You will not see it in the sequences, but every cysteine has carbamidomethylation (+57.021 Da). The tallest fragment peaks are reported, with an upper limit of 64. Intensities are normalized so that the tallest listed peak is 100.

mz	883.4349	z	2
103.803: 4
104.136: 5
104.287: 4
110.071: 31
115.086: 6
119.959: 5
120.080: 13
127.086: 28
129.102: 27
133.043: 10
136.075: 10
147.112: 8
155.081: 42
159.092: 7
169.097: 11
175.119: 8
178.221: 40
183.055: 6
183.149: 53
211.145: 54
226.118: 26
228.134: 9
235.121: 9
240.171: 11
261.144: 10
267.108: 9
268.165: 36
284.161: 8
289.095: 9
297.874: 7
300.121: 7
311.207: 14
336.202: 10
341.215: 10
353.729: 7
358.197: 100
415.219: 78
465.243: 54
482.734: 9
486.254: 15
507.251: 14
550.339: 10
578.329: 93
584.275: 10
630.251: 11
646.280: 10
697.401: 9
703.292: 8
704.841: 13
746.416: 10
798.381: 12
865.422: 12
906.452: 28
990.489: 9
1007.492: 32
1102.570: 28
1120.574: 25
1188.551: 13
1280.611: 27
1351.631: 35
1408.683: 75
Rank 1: VVHELPACTLCAGPLE (confident)
Modified residues: only the fixed ones
Monoisotopic mass: 1764.8539 Da
Mass error: +0.8 ppm
Cleavages seen: 11 of 15
Observed mass: 1764.855 Da
Peaks accounted for:
110.071 → imm H
127.086 → int(GP-CO)
133.043 → imm C(cam)
155.081 → int(GP)
169.097 → int(PA)
183.149 → int(LP-CO)
211.145 → int(LP)
226.118 → int(AGP)
261.144 → y2
267.108 → int(HE)
268.165 → int(GPL)
289.095 → int(CAG)
336.202 → b3
358.197 → y3
415.219 → y4
465.243 → b4
486.254 → y5
550.339 → a5
578.329 → b5
646.280 → y6
703.292 → int(PACTLC)
704.841 → b13++
746.416 → b7
906.452 → b8
1007.492 → b9
1102.570 → b10-H2O
1120.574 → b10
1188.551 → y11
1280.611 → b11
1351.631 → b12
1408.683 → b13

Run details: The sample: run type: standard; material: synthetic tryptic peptide pool. MS2 spectra: HCD, acquired on Orbitrap Fusion ETD. Source: synthetic peptides.